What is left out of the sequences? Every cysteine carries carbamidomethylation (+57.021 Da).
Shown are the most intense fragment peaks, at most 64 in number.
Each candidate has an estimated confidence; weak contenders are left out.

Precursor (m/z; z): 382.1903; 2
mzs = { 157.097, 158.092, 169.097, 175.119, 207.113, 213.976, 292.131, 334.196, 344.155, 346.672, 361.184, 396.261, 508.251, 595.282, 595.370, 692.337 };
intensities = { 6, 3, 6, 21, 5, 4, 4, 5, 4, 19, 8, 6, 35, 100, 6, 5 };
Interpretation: APSFGER, probability 99%
Molecular formula: C33H50N10O11
Theoretical neutral mass: 762.3661 Da
Cleavages seen: 5 of 6
Observed mass: 762.366 Da
Explained peaks: y5 = 595.282, y4 = 508.251, y1 = 175.119, y6(2+) = 346.672, y3 = 361.184, b2 = 169.097, y6 = 692.337, y3-NH3 = 344.155, SFG internal = 292.131, y1-NH3 = 158.092

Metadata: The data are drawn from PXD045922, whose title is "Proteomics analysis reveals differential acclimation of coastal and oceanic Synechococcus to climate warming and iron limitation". The enzyme used for digestion was trypsin. The measurements were made on Q Exactive.